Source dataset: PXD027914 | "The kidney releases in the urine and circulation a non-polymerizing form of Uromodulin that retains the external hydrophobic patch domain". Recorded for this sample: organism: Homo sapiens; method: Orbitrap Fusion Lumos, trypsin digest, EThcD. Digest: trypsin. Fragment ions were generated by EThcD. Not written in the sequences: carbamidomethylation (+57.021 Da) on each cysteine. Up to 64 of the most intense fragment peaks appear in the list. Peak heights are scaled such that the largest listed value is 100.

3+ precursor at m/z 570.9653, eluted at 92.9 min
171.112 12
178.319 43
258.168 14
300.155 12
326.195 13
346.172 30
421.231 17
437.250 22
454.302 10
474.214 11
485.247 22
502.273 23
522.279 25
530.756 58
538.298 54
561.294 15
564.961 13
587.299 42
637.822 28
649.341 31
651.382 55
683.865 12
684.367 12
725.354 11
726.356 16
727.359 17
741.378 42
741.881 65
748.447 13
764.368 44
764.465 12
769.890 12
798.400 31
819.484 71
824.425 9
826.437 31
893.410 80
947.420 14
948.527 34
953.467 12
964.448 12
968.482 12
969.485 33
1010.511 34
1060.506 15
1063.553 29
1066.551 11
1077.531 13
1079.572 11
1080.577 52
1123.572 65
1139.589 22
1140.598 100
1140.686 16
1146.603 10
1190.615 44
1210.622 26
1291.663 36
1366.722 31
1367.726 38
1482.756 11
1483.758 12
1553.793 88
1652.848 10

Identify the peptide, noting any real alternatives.
VGGDRFDEAIITYVR (0.99)

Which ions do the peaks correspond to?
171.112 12 ?
178.319 43 ?
258.168 14 z2
300.155 12 ?
326.195 13 y5 2+
346.172 30 c4
421.231 17 z3
437.250 22 y3
454.302 10 ?
474.214 11 b9 2+
485.247 22 b5
502.273 23 c5
522.279 25 z4
530.756 58 b10 2+
538.298 54 y4
561.294 15 ?
564.961 13 prec-H2O 3+
587.299 42 b11 2+
637.822 28 b12 2+
649.341 31 c6
651.382 55 y5
683.865 12 z11 2+
684.367 12 z11 2+ iso1
725.354 11 ?
726.356 16 ?
727.359 17 ?
741.378 42 z12 2+
741.881 65 z12 2+ iso1
748.447 13 z6
764.368 44 c7
764.465 12 y6
769.890 12 z13 2+
798.400 31 z14 2+
819.484 71 z7
824.425 9 ?
826.437 31 ?
893.410 80 c8
947.420 14 b9
948.527 34 z8
953.467 12 ?
964.448 12 c9
968.482 12 ?
969.485 33 ?
1010.511 34 ?
1060.506 15 b10
1063.553 29 z9
1066.551 11 ?
1077.531 13 c10
1079.572 11 y9
1080.577 52 ?
1123.572 65 ?
1139.589 22 ?
1140.598 100 ?
1140.686 16 ?
1146.603 10 ?
1190.615 44 c11
1210.622 26 z10
1291.663 36 c12
1366.722 31 z11
1367.726 38 z11+H
1482.756 11 z12+H
1483.758 12 z12+H iso1
1553.793 88 c14
1652.848 10 ?

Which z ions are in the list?
z2, z3, z4, z6, z7, z8, z9, z10, z11, z12, z13 and z14.

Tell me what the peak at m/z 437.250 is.
The peak at m/z 437.250 is assigned to y3, which represents the last 3 residues (YVR), charge 1+.